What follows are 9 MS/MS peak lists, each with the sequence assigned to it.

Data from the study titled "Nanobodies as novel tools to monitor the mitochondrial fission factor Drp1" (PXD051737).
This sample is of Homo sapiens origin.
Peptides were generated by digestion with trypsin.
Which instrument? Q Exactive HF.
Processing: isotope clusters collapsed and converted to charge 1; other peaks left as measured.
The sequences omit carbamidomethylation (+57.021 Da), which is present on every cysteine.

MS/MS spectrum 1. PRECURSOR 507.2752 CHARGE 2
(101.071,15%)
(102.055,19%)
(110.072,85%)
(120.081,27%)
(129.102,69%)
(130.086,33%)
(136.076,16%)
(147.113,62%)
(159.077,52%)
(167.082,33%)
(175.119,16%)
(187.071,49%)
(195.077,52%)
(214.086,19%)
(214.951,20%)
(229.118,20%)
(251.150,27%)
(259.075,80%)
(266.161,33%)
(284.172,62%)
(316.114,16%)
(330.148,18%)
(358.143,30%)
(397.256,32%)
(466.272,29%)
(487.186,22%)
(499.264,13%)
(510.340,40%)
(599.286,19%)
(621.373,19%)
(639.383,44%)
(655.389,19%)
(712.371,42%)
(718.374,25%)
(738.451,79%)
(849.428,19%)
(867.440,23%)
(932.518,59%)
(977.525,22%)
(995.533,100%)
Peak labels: 147.11 y1 +K, 284.17 y2 +H, 397.26 y3 +L, 510.34 y4 +I, 639.38 y5 +E, 738.45 y6 +V, 867.44 b7, 129.10 y1-H2O, 130.09 y1-NH3, 266.16 y2-H2O, 621.37 y5-H2O, 259.08 b2-NH3, 358.14 b3-NH3, 487.19 b4-NH3, 599.29 b5-H2O, 712.37 b6-H2O, 849.43 b7-H2O, 101.07 a1, 229.12 int. VE, 251.15 int. LH, 102.06 imm. E, 110.07 imm. H
Possible peptides:
1. QM[Oxidation]VEILHK, secure

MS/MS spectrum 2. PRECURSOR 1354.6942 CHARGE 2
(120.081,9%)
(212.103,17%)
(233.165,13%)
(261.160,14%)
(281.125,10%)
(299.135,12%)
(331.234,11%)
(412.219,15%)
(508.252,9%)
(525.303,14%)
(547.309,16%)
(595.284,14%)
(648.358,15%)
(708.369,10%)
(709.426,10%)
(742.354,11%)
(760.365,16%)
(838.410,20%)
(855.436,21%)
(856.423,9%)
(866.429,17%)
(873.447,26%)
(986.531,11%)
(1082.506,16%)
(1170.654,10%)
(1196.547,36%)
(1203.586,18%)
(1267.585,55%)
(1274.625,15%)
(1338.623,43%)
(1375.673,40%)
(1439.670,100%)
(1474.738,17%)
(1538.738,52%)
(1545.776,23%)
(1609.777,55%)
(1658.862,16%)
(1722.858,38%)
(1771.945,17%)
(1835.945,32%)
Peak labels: 331.23 y3 +ALK, 547.31 y5 +SE, 648.36 y6 +T, 866.43 y8 +M[Oxidation]A, 1082.51 y10 +TD, 1196.55 y11 +N, 1267.59 y12 +A, 1338.62 y13 +A, 1439.67 y14 +T, 1538.74 y15 +V, 1609.78 y16 +A, 1722.86 y17 +L, 1835.95 y18 +I, 261.16 b2 +FI, 760.37 b7, 873.45 b8 +I, 986.53 b9 +I, 1170.65 b11 +LA, 1203.59 y12-CH4SO, 1274.63 y13-CH4SO, 1375.67 y14-CH4SO, 1474.74 y15-CH4SO, 1545.78 y16-CH4SO, 1658.86 y17-CH4SO, 1771.95 y18-CH4SO, 742.35 b7-H2O, 855.44 b8-H2O, 856.42 b8-NH3, 233.17 a2, 212.10 int. NP, 281.13 int. SNP-H2O, 299.14 int. SNP, 412.22 int. ISNP, 525.30 int. PNSII, 120.08 imm. F
Possible peptides:
1. FISNPNSIILAVTAANTDM[Oxidation]ATSEALK, secure

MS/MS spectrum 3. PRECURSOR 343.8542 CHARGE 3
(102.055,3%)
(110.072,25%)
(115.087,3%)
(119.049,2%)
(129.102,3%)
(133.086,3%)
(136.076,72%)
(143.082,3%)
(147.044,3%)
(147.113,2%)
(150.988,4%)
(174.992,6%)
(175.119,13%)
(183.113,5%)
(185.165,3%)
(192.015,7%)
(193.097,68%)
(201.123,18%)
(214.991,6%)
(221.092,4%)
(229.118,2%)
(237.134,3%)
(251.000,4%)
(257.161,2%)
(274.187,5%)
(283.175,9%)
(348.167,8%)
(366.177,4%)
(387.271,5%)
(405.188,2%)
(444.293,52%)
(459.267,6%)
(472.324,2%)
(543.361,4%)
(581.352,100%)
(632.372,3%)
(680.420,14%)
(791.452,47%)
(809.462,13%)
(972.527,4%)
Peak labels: 175.12 y1 +R, 274.19 y2 +V, 387.27 y3 +I, 444.29 y4 +G, 581.35 y5 +H, 680.42 y6 +V, 809.46 y7 +E, 972.53 y8 +Y, 221.09 b2 +GY, 257.16 y2-NH3, 791.45 y7-H2O, 193.10 a2, 201.12 int. EV-CO, 229.12 int. EV, 237.13 int. VH, 348.17 int. EVH-H2O, 366.18 int. EVH, 102.06 imm. E, 110.07 imm. H, 136.08 imm. Y
Possible peptides:
1. GYEVHGIVR, secure

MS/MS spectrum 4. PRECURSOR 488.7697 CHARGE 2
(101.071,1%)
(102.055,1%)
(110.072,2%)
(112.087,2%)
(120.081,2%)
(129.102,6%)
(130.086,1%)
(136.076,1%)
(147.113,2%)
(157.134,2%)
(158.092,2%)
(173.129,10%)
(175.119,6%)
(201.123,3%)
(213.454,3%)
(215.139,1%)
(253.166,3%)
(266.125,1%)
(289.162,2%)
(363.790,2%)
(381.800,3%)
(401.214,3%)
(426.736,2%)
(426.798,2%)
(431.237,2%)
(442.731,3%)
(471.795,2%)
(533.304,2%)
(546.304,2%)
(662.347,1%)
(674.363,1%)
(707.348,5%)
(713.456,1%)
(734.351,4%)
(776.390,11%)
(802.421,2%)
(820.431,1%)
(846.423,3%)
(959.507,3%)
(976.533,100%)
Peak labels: 175.12 y1 +R, 431.24 y3 +QQ, 707.35 y5 +FE, 546.30 b4, 674.36 b5 +Q, 802.42 b6 +Q, 158.09 y1-NH3, 846.42 y6-NH3, 253.17 b2-NH3, 976.53 precursor, 101.07 imm. Q, 102.06 imm. E, 112.09 imm. R-NH3, 120.08 imm. F
Possible peptides:
1. LRFEQQR, probable

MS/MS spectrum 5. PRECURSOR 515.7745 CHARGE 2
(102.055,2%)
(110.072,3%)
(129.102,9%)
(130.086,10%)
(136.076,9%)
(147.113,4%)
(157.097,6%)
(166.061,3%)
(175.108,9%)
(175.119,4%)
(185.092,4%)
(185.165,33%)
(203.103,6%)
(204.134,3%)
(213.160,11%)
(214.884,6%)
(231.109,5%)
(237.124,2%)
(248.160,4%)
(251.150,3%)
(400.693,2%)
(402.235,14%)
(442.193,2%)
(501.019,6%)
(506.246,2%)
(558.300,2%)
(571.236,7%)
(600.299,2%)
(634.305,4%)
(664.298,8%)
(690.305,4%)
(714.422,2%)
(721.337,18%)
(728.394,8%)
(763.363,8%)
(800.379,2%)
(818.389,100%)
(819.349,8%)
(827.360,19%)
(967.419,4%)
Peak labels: 147.11 y1 +K, 248.16 y2 +T, 506.25 y4 +EE, 634.31 y5 +Q, 721.34 y6 +S, 818.39 y7 +P, 213.16 b2 +LV, 129.10 y1-H2O, 130.09 y1-NH3, 800.38 y7-H2O, 400.69 y7-H2O^2, 185.17 a2, 157.10 int. PS-CO, 185.09 int. PS, 442.19 int. PSQE, 571.24 int. PSQEE, 102.06 imm. E
Possible peptides:
1. LVPSQEETK, secure

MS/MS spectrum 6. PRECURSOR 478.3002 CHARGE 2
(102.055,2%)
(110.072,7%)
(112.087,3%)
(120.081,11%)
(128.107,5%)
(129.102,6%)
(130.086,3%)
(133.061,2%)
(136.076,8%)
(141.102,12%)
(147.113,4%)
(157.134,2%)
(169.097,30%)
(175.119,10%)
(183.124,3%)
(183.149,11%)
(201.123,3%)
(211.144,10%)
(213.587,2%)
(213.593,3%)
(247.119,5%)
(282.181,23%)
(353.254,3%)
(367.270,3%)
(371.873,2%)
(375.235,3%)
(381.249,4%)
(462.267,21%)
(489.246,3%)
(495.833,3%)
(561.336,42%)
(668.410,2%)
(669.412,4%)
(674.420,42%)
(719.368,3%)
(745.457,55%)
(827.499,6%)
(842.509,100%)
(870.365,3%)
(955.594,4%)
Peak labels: 175.12 y1 +R, 375.24 y3 +LS, 462.27 y4 +S, 561.34 y5 +V, 674.42 y6 +I, 745.46 y7 +A, 842.51 y8 +P, 211.14 b2 +IP, 282.18 b3 +A, 183.15 a2, 955.59 precursor, 141.10 int. PA-CO, 169.10 int. PA, 201.12 int. SL, 381.25 int. PAIV, 112.09 imm. R-NH3
Possible peptides:
1. IPAIVSLSR, secure

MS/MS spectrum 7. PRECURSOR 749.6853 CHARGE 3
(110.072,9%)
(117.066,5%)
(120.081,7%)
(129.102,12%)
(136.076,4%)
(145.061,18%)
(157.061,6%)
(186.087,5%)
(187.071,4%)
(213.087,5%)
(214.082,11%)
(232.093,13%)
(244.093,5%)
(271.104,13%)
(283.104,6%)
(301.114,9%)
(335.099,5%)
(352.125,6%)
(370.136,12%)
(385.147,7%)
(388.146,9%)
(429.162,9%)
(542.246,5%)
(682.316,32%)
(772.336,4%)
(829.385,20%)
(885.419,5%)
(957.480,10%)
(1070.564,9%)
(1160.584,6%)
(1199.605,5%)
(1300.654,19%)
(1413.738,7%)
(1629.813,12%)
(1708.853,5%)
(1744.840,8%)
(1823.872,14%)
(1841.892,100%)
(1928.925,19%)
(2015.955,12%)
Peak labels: 271.10 y2 +HD, 385.15 y3 +N, 682.32 y6 +PSI, 829.39 y7 +F, 957.48 y8 +K, 1070.56 y9 +L, 1199.61 y10 +E, 1300.65 y11 +T, 1413.74 y12 +I, 1629.81 y14 +SE, 1744.84 y15 +D, 1841.89 y16 +P, 1928.93 y17 +S, 2015.96 y18 +S, 145.06 b2 +SG, 232.09 b3 +S, 1823.87 y16-H2O, 214.08 b3-H2O, 301.11 b4-H2O, 388.15 b5-H2O, 117.07 a2, 213.09 int. PD, 429.16 int. PDSE, 542.25 int. PDSEI, 110.07 imm. H, 120.08 imm. F
Possible peptides:
1. SGSSSPDSEITELKFPSINHD, secure

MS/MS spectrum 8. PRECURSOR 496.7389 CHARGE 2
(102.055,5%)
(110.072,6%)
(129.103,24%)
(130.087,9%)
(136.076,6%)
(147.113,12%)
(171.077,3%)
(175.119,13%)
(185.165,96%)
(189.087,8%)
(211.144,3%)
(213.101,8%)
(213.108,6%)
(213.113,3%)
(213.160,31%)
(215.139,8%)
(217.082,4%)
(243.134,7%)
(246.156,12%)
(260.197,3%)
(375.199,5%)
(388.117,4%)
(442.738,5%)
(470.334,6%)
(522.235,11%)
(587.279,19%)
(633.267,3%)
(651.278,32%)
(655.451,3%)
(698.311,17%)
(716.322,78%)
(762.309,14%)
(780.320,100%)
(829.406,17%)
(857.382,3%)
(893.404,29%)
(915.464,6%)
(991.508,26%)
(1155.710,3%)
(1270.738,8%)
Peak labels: 175.12 y1 +R, 246.16 y2 +A, 375.20 y3 +E, 522.24 y4 +M[Oxidation], 651.28 y5 +E, 780.32 y6 +E, 893.40 y7 +L, 213.16 b2 +VL, 587.28 y5-CH4SO, 633.27 y5-H2O, 716.32 y6-CH4SO, 762.31 y6-H2O, 829.41 y7-CH4SO, 185.17 a2, 215.14 int. LE-CO, 243.13 int. LE, 102.06 imm. E
Possible peptides:
1. VLEEM[Oxidation]EAR, probable
2. VLEEMESR, outside chance
The fragments do not clearly separate these candidates.

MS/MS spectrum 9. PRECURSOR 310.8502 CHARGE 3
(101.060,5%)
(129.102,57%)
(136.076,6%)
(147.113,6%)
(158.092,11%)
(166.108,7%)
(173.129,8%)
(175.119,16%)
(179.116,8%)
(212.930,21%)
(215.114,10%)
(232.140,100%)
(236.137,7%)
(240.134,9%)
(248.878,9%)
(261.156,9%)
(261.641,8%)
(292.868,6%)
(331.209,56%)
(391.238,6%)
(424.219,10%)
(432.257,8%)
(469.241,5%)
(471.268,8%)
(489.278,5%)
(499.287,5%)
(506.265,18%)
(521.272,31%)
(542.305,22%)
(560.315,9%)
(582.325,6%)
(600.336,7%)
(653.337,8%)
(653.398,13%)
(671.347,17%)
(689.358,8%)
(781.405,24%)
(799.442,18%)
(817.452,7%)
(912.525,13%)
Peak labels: 175.12 y1 +R, 232.14 y2 +G, 331.21 y3 +V, 166.11 y3^2, 432.26 y4 +T, 489.28 y5 +G, 560.32 y6 +A, 689.36 y7 +E, 817.45 y8 +K, 499.29 b5, 600.34 b6 +T, 158.09 y1-NH3, 215.11 y2-NH3, 471.27 y5-H2O, 236.14 y5-H2O^2, 542.31 y6-H2O, 671.35 y7-H2O, 799.44 y8-H2O, 582.33 b6-H2O
Possible peptides:
1. LKEAGTVGR, secure